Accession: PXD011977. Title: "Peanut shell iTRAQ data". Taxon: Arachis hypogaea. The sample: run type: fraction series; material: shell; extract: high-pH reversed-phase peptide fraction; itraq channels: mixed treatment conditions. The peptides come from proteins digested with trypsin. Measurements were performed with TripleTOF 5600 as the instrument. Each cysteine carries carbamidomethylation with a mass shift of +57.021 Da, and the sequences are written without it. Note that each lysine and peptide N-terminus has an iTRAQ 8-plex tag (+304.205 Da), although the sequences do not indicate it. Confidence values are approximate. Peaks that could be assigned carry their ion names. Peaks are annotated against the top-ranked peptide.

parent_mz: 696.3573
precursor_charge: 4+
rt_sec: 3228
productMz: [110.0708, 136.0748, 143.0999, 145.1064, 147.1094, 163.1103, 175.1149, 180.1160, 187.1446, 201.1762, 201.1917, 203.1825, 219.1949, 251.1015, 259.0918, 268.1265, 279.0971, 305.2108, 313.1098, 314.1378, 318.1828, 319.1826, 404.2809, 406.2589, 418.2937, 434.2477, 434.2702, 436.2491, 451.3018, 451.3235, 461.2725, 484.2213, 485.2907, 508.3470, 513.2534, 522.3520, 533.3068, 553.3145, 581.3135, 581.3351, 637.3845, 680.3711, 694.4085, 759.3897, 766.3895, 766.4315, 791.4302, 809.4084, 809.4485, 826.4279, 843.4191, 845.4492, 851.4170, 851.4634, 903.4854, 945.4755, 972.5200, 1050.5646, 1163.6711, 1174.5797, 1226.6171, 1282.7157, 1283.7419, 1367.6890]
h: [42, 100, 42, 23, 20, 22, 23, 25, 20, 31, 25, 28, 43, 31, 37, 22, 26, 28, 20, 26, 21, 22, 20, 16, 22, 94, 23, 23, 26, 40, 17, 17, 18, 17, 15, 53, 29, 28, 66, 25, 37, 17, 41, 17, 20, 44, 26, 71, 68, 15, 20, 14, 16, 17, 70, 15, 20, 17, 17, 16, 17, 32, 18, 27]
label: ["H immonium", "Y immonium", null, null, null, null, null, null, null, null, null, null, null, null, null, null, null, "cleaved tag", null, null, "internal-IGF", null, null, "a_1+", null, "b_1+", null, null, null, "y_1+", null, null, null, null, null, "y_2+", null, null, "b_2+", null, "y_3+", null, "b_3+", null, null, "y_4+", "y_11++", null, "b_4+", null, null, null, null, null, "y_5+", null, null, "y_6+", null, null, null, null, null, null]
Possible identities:
  EFLDYNDTIGFIFHEDAK: 99%
Mods: only the fixed ones
Bonds covered: 11 of 17
Observed mass: 2781.400 Da